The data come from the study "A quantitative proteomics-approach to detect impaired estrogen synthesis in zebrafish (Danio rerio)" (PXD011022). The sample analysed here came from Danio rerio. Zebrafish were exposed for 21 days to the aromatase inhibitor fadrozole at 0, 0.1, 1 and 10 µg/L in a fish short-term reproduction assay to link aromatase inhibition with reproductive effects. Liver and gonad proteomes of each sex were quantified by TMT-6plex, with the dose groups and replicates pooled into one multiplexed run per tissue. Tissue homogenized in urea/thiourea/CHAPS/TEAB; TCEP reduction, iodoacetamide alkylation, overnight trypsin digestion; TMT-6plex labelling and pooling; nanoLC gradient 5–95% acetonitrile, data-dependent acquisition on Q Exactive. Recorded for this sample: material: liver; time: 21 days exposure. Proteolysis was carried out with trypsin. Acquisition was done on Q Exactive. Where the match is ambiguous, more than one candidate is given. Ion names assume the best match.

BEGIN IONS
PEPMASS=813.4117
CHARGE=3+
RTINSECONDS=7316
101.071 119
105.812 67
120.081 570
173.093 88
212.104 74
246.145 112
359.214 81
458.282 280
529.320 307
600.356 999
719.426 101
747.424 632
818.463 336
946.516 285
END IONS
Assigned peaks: 101.071 = immonium Q | 120.081 = immonium F | 173.093 = internal AT | 246.145 = y2+ | 359.214 = b1+ | 458.282 = b2+ | 529.320 = b3+ | 600.356 = b4+ | 719.426 = a5+ | 747.424 = b5+ | 818.463 = b6+ | 946.516 = b7+
Likeliest peptide: [TMT6plex]-EVAAFAQFGSDLDAATQQLLN - 0.90
PTMs: a TMT 6/10/11-plex tag on the N-terminus
Elemental formula: C105[13C]4H169N26[15N]O36
Theoretical neutral mass: 2437.2328 Da
Matched intensity: 97%
Observed mass: 2437.213 Da
Peptide ends: one end was not made by the enzyme